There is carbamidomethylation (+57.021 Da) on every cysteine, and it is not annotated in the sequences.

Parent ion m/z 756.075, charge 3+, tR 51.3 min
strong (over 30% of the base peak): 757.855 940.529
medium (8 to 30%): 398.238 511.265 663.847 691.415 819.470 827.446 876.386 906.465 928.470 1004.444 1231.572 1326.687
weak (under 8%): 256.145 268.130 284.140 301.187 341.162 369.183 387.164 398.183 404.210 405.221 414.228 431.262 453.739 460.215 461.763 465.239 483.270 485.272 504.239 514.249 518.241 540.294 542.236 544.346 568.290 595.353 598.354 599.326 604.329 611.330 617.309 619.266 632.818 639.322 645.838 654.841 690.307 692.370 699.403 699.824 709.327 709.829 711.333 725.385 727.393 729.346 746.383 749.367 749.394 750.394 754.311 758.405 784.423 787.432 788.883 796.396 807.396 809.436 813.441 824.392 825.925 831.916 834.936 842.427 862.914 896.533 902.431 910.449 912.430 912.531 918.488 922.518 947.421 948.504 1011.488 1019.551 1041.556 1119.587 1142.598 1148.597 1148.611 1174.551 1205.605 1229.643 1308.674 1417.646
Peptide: RPVIEMTIPSTLDNTISPPGK
How sure: 99%
Runners-up: none found
Theoretical neutral mass: 2265.2039 Da
Share of listed intensity explained: 36%
Bonds covered: 13 of 20
Measured neutral mass: 2265.203 Da
Residues the ladder does not order: R1-E5, M6-T7, P19-K21
Ions assigned: 301.187 y3, 398.238 y4, 485.272 y5, 598.354 y6, 699.403 y7, 813.441 y8, 928.470 y9, 1041.556 y10, 1142.598 y11, 1229.643 y12, 1326.687 y13, 663.847 y13++, 595.353 b5, 827.446 b7, 414.228 b7++, 940.529 b8, 727.393 b13++, 784.423 b14++, 834.936 b15++, 910.449 y9-H2O, 1308.674 y13-H2O, 654.841 y13-H2O++, 948.504 y18-H2O++, 809.436 b7-H2O, 405.221 b7-H2O++, 922.518 b8-H2O, 461.763 b8-H2O++, 604.329 b11-H2O++, 825.925 b15-H2O++, 912.531 a8, 750.394 parent-NH3+++, 514.249 int(PSTLD)

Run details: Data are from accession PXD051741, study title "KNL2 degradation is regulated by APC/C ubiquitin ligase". The sample was taken from Arabidopsis thaliana. The sample: extract: IgG bead affinity purification, in-gel tryptic digest. Digest: trypsin. What were the spectra measured on? maXis.